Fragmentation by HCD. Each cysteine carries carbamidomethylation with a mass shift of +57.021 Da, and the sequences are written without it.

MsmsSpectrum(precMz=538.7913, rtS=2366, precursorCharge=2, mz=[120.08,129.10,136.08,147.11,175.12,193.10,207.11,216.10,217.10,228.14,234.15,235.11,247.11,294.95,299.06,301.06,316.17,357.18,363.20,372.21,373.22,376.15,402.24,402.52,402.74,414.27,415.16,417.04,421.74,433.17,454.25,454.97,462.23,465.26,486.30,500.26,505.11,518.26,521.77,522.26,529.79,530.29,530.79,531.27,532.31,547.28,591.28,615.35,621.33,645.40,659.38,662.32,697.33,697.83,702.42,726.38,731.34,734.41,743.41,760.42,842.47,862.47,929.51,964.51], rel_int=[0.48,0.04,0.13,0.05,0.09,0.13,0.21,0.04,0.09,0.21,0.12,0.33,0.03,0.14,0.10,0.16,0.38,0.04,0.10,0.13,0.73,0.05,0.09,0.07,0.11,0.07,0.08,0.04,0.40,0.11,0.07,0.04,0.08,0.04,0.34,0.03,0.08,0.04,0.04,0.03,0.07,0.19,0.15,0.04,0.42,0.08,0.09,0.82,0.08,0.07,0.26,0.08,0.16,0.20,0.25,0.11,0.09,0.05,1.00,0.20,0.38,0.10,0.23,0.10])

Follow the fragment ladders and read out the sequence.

The uncharged mass of the precursor at m/z 538.7913 (2+) is 1075.568 Da.

Take water plus a proton (19.018) as the start and read the y series from the C-terminus:
y1 175.12: +156.10 = R
y3 373.22: +198.10 = a gap that fits P + T (order open)
y4 486.30: +113.08 = L/I
y5 615.35: +129.05 = E
y6 743.41: +128.06 = Q
y7 842.47: +99.06 = V
y8 929.51: +87.04 = S
Difference between MH+ and the last y ion: 147.07 = F

The b series goes from the N-terminus, and its starting value is a proton (1.007):
b2 235.11: +234.10 = a gap that fits A + Y, or F + S, or H + P (order open)
b4 462.23: +227.12 = a gap that fits A + R, or L/I + N, or Q + V (order open)
b5 591.28: +129.05 = E

So far the sequence reads FSVQEL[198.10]R, with masses in place of the unread parts. I and L are not distinguished.

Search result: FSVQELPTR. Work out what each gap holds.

198.10 Da is PT, whose residues add up to 198.100.
Its calculated mass is 1075.566 Da, and the precursor gives 1075.568.

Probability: 99%
Ion assignments:
y6: 743.41
y5: 615.35
y3: 373.22
imm(F): 120.08
y7++: 421.74
y7: 842.47
b3-H2O: 316.17
y4: 486.30
b2: 235.11
y8: 929.51
a2: 207.11
internal VQ: 228.14
y6++: 372.21
y6-NH3: 726.38
y6-H2O++: 363.20
b2-H2O: 217.10
y1: 175.12
b5: 591.28
b4: 462.23
precursor-H2O++: 529.79
internal VQE: 357.18
y8++: 465.26